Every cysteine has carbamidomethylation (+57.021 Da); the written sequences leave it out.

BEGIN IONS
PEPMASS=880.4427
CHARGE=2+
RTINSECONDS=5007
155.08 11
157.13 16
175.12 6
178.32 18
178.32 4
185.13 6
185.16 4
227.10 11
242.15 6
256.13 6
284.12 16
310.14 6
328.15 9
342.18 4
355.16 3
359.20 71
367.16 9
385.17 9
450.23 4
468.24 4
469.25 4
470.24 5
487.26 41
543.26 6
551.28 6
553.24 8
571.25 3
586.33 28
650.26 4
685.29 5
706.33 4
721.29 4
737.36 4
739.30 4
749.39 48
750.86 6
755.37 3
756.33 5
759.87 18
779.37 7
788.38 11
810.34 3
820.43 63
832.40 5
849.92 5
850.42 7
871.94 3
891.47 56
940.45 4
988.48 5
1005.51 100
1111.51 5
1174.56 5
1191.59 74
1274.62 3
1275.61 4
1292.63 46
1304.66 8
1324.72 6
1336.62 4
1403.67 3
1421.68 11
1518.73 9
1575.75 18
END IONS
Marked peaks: 1005.51 y9, 1191.59 y10, 359.20 y3, 820.43 y7, 891.47 y8, 749.39 y6, 1292.63 y11, 487.26 y4, 586.33 y5, 1575.75 y14, 759.87 y13^2+, 157.13 a2, 284.12 internal GPE, 1421.68 y12, 155.08 internal GP, 788.38 y14^2+, 227.10 internal PE, 328.15 internal PET, 385.17 internal GPET, 1518.73 y13, 779.37 y14-H2O^2+, 175.12 y1, 551.28 b6-H2O, 185.13 b2, 750.86 y13-H2O^2+, 242.15 b3, 310.14 internal PET-H2O, 988.48 y9-NH3, 1174.56 b11, 470.24 y4-NH3, 737.36 b7-H2O, 469.25 y4-H2O, 940.45 b9, 468.24 b5, 1275.61 y11-NH3, 342.18 y3-NH3, 450.23 b5-H2O, 755.37 b7, 1274.62 y11-H2O, 1403.67 y12-H2O
Possible sequences: {"AIGPETWNAAYVQPSR": "firm"}
Monoisotopic mass: 1758.8689 Da
Error: +1.1 ppm
Bond coverage: 13 of 15
Residues whose order the peaks leave open: A1-I2, P14-S15

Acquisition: The peptides result from digestion with trypsin. Fragment ions were generated by HCD.